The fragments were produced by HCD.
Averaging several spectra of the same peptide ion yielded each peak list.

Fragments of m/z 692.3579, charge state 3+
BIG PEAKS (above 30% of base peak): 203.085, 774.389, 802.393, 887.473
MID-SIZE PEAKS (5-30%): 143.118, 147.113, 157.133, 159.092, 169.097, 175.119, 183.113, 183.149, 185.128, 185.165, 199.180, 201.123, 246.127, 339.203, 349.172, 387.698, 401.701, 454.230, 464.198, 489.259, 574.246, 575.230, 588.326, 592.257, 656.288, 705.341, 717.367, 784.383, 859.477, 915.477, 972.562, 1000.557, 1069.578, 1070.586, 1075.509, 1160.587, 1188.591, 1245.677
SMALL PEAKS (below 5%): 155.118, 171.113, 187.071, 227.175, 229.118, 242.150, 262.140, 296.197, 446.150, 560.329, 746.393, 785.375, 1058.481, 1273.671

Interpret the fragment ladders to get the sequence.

The precursor sits at m/z 692.3579 with charge 3+, so the neutral mass is 2074.052 Da.

y series read C-terminus first; origin at water plus a proton (19.018):
y1 147.113: +128.095 = K
y2 262.140: +115.027 = D
y3 349.172: +87.032 = S
y4 464.198: +115.026 = D
y5 592.257: +128.059 = Q
y6 705.341: +113.084 = L/I
y7 802.393: +97.052 = P
y8 915.477: +113.084 = L/I
y(n) 1075.509: +160.032 = maybe C + G; order not shown
y(n) 1188.591: +113.082 = L/I
How far from the last y ion to MH+? 886.47 = a stretch that the mass alone does not identify

b ions in order from the N-terminus, measured from a proton (1.007):
b(n) 489.259: +488.252 = a stretch that the mass alone does not identify
b(n) 588.326: +99.067 = V
b(n) 717.367: +129.041 = E
b(n) 774.389: +57.022 = G
b(n) 887.473: +113.084 = L/I
b(n) 1000.557: +113.084 = L/I
b(n) 1160.587: +160.030 = maybe C + G; order not shown
b(n) 1273.671: +113.084 = L/I

Result: <gap 488.252>VEGLL<gap 160.030>LPLQDSDK, incomplete where a mass is shown. Each L may be isoleucine.

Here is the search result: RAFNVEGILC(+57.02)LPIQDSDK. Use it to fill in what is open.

488.252 = RAFN (calculated 488.250)
160.030 = C(+57.02) (calculated 160.031)
Calculated mass 2074.052 Da; observed 2074.052 Da.

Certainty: 0.99
Assigned peaks:
| m/z | ion |
|---|---|
| 147.113 | y1 |
| 262.140 | y2 |
| 349.172 | y3 |
| 464.198 | y4 |
| 592.257 | y5 |
| 705.341 | y6 |
| 802.393 | y7 |
| 401.701 | y7++ |
| 915.477 | y8 |
| 1075.509 | y9 |
| 1188.591 | y10 |
| 489.259 | b4 |
| 588.326 | b5 |
| 717.367 | b6 |
| 774.389 | b7 |
| 387.698 | b7++ |
| 887.473 | b8 |
| 1000.557 | b9 |
| 1160.587 | b10 |
| 1273.671 | b11 |
| 574.246 | y5-H2O |
| 575.230 | y5-NH3 |
| 784.383 | y7-H2O |
| 1058.481 | y9-NH3 |
| 560.329 | a5 |
| 746.393 | a7 |
| 859.477 | a8 |
| 972.562 | a9 |
| 1245.677 | a11 |
| 143.118 | internal GI-CO |
| 171.113 | internal GI |
| 187.071 | internal EG |
| 199.180 | internal IL-CO |
| 201.123 | internal VE-CO |
| 227.175 | internal IL |
| 229.118 | internal VE |
| 242.150 | internal IQ |
| 339.203 | internal PIQ |
| 446.150 | internal QDSD |
| 454.230 | internal PIQD |
| 656.288 | internal PIQDSD |
| 785.375 | y7-H2O M+1 |